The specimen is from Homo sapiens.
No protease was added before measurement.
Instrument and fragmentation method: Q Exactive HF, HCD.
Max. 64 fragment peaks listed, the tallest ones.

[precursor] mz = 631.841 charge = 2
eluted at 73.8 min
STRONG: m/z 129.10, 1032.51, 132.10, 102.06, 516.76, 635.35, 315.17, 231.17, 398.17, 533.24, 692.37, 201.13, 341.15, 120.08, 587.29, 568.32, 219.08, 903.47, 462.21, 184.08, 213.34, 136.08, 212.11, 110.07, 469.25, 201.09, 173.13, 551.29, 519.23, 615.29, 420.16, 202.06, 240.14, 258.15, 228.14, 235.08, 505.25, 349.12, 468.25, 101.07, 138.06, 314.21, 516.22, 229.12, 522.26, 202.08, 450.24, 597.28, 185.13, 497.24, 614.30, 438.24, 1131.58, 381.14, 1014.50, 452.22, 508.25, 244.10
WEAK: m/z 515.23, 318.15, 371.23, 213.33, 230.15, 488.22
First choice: KETYLGPNEVL (0.99)
Intensity explained: 37%; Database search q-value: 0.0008; Source protein: Protein TASOR (TASOR, Q9UK61); Residues: 413-423; Species: Homo sapiens; Residues whose order the peaks leave open: K1-E2, T3-Y4, P7-N8
Labelled peaks: 132.10 is y1; 231.17 is y2; 258.15 is b2; 522.26 is b4; 635.35 is b5; 692.37 is b6; 903.47 is b8; 1032.51 is b9; 516.76 is b9++; 1131.58 is b10; 240.14 is b2-H2O; 1014.50 is b9-H2O; 508.25 is b9-NH3++; 230.15 is a2; 341.15 is int. PNE; 398.17 is int. GPNE; 102.06 is imm. E; 136.08 is imm. Y